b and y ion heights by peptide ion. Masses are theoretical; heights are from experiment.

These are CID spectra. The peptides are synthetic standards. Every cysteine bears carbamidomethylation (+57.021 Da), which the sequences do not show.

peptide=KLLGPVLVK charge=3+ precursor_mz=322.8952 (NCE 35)
147.113	8	y1
180.136	12	y3^2
206.650	1	b4^2
242.186	3	b2
246.181	21	y2
255.176	14	b5^2
278.197	15	y5^2
304.710	49	b6^2
306.708	8	y6^2
355.270	4	b3
359.265	100	y3
361.252	16	b7^2
363.250	4	y7^2
410.786	4	b8^2
412.292	33	b4
419.792	2	y8^2
458.334	20	y4
509.345	15	b5
555.386	2	y5
608.413	11	b6

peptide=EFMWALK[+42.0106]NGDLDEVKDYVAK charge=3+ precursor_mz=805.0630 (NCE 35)
277.118	5	b2
317.218	1	y3
362.205	1	y6^2
408.159	3	b3
476.261	2	y8^2
480.282	3	y4
531.758	2	b8^2
533.774	3	y9^2
560.268	1	b9^2
590.316	7	y10^2
594.238	5	b4
595.309	3	y5
617.782	3	b10^2
647.830	10	y11^2
665.275	8	b5
674.324	15	b11^2
676.341	19	y12^2
723.404	2	y6
731.837	10	b12^2
733.362	66	y13^2
778.359	13	b6
796.359	25	b13^2
818.415	47	y14^2
822.472	2	y7
845.893	1	b14^2
874.957	61	y15^2
909.940	3	b15^2
910.475	100	y16^2
948.465	27	b7
951.515	3	y8
967.454	3	b16^2
1003.515	53	y17^2
1048.985	2	b17^2
1062.508	2	b8
1066.542	2	y9
1069.035	26	y18^2
1098.520	2	b18^2
1119.529	4	b9
1134.038	3	b19^2
1142.570	1	y19^2
1179.626	2	y10
1234.556	2	b10
1351.674	2	y12
1462.667	1	b12

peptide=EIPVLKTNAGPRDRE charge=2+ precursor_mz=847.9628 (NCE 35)
304.162	11	y2
419.188	3	y3
439.255	3	b4
483.785	1	b9^2
552.339	2	b5
572.297	18	y10^2
575.290	1	y4
628.839	2	y11^2
672.342	2	y5
678.373	1	y12^2
680.434	1	b6
696.386	2	b13^2
726.900	41	y13^2
729.364	3	y6
774.436	48	b14^2
781.482	2	b7
783.442	100	y14^2
800.401	4	y7
895.525	1	b8
914.444	2	y8
966.562	1	b9
1015.492	3	y9
1143.587	2	y10
1276.737	3	b12
1391.764	17	b13

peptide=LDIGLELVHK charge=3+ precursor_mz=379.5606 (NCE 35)
229.118	13	b2
248.666	3	y4^2
284.172	1	y2
342.202	1	b3
369.729	1	y6^2
398.240	15	y7^2
399.224	8	b4
454.782	100	y8^2
496.324	4	y4
512.308	51	b5
625.367	3	y5
641.350	2	b6
795.472	3	y7

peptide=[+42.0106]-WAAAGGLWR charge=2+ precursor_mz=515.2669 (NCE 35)
175.119	8	y1
300.134	21	b2
361.198	24	y2
371.171	38	b3
401.222	18	y8^2
442.208	59	b4
474.282	7	y3
499.230	26	b5
531.304	28	y4
556.251	11	b6
588.325	100	y5
659.362	38	y6
669.336	29	b7
730.399	26	y7
801.437	16	y8
855.415	12	b8

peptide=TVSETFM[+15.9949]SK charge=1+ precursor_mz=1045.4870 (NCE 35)
381.180	31	y3
417.198	2	b4
518.246	8	b5
528.249	32	y4
629.296	89	y5
665.314	15	b6
758.339	23	y6
812.349	6	b7
845.371	100	y7
899.382	9	b8
944.439	3	y8